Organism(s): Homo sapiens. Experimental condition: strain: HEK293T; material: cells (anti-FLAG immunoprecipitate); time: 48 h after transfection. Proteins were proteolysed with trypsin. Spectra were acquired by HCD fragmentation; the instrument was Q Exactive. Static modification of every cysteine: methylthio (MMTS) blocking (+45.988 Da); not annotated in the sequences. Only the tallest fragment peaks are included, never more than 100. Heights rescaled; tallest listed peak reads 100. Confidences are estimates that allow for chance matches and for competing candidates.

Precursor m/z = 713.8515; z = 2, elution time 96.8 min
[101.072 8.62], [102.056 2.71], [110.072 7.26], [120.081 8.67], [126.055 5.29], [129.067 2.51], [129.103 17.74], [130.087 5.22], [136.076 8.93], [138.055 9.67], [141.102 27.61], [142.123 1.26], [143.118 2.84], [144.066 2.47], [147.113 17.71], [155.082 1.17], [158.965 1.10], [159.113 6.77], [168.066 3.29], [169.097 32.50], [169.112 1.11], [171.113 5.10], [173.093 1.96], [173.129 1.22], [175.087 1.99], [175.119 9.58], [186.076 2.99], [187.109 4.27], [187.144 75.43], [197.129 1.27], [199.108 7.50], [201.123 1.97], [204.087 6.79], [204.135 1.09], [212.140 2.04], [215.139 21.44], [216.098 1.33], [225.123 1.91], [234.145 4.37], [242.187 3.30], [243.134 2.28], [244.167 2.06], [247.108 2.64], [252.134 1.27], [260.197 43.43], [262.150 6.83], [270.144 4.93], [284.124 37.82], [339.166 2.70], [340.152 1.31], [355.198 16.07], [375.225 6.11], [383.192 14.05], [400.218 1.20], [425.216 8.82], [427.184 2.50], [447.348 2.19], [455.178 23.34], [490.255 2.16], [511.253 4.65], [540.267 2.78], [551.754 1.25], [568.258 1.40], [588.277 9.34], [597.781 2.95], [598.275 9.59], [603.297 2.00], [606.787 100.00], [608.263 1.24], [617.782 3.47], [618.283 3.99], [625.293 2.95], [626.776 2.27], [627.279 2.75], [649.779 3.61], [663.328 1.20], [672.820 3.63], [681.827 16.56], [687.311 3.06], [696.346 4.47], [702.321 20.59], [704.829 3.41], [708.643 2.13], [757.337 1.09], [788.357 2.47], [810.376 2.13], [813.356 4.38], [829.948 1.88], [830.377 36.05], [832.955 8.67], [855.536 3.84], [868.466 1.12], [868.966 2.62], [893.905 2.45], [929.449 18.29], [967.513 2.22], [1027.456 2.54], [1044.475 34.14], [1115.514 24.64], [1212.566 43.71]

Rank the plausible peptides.
TLPADVQNYYSR - near certain, 99%

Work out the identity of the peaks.
y10++ 606.787, a2 187.144, y10 1212.566, int(PAD) 284.124, y6 830.377, y8 1044.475, int(PA) 169.097, int(PA-CO) 141.102, y9 1115.514, b2 215.139, y5 702.321, y7 929.449, int(PADV) 383.192, y10-NH3++ 598.275, y1 175.119, y4 588.277, imm Y 136.076, y3 425.216, imm Q 101.072, y2 262.150, int(PADVQ) 511.253, y6-NH3 813.356, y10-H2O++ 597.781, int(PADVQN) 625.293, y8-NH3 1027.456, b2-H2O 197.129, y11++ 663.328

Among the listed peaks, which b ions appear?
b2.

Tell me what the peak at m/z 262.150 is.
The peak at m/z 262.150 is the ion y2, which here means the last 2 residues (SR), charge 1+.